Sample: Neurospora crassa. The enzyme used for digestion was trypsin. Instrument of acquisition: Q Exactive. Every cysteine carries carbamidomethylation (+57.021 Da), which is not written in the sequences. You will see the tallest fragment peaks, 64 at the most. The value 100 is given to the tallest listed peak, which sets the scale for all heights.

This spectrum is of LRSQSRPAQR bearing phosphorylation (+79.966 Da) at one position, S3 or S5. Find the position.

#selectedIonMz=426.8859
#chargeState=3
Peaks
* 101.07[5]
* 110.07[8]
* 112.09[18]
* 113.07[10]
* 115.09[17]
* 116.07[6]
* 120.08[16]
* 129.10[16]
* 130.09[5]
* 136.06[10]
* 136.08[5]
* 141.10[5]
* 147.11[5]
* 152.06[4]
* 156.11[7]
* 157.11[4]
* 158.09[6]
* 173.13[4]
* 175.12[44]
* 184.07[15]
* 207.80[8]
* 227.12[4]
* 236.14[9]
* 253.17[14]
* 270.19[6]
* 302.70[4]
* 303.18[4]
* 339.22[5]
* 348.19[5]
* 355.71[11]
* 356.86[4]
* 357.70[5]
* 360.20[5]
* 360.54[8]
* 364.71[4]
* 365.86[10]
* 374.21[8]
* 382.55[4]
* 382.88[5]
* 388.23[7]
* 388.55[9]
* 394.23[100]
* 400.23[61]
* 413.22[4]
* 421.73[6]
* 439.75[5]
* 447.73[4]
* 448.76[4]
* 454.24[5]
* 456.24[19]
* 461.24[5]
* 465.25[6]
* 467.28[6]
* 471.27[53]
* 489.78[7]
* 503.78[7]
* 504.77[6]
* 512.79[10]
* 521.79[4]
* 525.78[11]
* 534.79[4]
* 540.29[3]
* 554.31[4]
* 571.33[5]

What is seen for y6^2 at 357.70 and y7^2 at 421.73 fits S3 and does not fit S5. The site is S3: LRS(+79.97)QSRPAQR.

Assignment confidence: 0.98
Peak labels: imm. Q 101.07, imm. R-NH3 112.09, y1-H2O 157.11, y1-NH3 158.09, y1 175.12, y4^2 236.14, b2-NH3 253.17, b2 270.19, y2 303.18, b3-H3PO4 339.22, b6-H3PO4^2 355.71, y6^2 357.70, y3 374.21, precursor-H3PO4^3 394.23, y7-NH3^2 413.22, y7^2 421.73, b8-H3PO4^2 439.75, y4-NH3 454.24, y8-H3PO4^2 456.24, b4-H3PO4 467.28, y4 471.27, b9-H3PO4^2 503.78, b5-H3PO4 554.31